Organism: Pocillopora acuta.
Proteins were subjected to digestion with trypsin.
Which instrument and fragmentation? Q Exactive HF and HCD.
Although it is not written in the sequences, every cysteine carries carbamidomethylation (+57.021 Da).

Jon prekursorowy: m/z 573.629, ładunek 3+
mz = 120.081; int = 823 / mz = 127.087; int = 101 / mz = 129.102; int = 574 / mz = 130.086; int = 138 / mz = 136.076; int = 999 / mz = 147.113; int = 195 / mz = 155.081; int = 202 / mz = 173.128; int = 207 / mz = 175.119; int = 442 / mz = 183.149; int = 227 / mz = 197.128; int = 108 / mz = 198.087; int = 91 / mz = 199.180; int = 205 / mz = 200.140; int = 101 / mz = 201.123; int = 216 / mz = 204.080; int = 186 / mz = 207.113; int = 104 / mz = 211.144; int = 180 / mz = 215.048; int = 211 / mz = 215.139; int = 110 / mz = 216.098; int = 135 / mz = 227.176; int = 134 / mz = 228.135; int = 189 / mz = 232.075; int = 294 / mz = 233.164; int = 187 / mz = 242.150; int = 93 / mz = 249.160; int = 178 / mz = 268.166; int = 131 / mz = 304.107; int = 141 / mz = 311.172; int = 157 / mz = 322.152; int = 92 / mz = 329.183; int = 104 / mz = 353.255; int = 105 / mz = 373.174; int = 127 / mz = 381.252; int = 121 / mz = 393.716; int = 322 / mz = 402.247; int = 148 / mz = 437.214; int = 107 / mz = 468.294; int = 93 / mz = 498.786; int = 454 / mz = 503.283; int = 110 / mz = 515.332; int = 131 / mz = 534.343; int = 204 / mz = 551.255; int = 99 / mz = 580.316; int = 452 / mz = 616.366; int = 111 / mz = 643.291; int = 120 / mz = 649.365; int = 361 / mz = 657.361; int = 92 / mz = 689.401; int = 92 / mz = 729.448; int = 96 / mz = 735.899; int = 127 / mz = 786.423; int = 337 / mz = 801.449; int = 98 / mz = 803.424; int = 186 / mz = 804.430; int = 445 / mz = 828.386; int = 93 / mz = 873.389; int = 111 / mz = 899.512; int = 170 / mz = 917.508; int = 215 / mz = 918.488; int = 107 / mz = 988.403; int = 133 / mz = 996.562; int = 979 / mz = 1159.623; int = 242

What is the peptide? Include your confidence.
ACQSIYPLHDVFIR
P(correct): 99%

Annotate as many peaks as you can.
mz,ion
120.081,imm(F)
136.076,imm(Y)
173.128,SI-28 internal
175.119,y1
183.149,PL-28 internal
198.087,QS-18 internal
201.123,SI internal
204.080,a2
211.144,PL internal
216.098,QS internal
232.075,b2
311.172,QSI-18 internal
329.183,QSI internal
393.716,y6^2
498.786,y8^2
534.343,y4
580.316,y9^2
649.365,y5
735.899,y12-17^2
786.423,y6
899.512,y7
996.562,y8
1159.623,y9

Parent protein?
Small ribosomal subunit protein eS1 (pdam_00008711, A0A3M6TFZ6, Pocillopora damicornis), residues 199 to 212; it is shared, with other genes numbering 2.